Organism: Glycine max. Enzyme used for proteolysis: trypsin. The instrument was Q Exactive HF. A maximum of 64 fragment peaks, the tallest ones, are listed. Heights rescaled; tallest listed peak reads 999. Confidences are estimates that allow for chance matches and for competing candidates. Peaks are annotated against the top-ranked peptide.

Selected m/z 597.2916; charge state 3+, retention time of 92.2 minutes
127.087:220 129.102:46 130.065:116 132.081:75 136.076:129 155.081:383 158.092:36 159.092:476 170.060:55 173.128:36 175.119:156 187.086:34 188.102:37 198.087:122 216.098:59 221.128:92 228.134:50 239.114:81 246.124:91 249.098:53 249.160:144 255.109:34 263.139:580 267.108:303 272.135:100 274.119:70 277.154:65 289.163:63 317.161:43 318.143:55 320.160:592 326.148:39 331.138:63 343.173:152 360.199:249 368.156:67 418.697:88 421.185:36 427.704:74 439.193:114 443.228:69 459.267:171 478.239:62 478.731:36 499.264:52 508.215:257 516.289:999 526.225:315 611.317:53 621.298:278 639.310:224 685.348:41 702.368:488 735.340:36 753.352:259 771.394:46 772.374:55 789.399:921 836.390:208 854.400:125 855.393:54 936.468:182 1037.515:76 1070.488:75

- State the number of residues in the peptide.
  16 amino acid residues.

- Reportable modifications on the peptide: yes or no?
  No modifications to list.

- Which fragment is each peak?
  {"y1-NH3": 158.092, "W immonium": 159.092, "y1": 175.119, "NT-CO internal": 188.102, "NT-H2O internal": 198.087, "NT internal": 216.098, "IN internal": 228.134, "a2": 239.114, "SW-CO internal": 246.124, "b2-H2O": 249.098, "b2": 267.108, "y2-NH3": 272.135, "SW internal": 274.119, "y2": 289.163, "b6 2+": 320.160, "SWG internal": 331.138, "y3-NH3": 343.173, "y3": 360.199, "b3": 368.156, "b8-H2O 2+": 418.697, "b4-H2O": 421.185, "b8 2+": 427.704, "b4": 439.193, "y4": 459.267, "y5-NH3": 499.264, "b5-H2O": 508.215, "y5": 516.289, "b5": 526.225, "a6": 611.317, "b6-H2O": 621.298, "b6": 639.310, "y6-NH3": 685.348, "y6": 702.368, "b7-H2O": 735.340, "b7": 753.352, "y7-H2O": 771.394, "y7-NH3": 772.374, "y7": 789.399, "b8-H2O": 836.390, "b8": 854.400, "y8": 936.468, "y9": 1037.515, "b10-H2O": 1070.488}

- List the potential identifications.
  HETASINTFSWGVANR (0.99)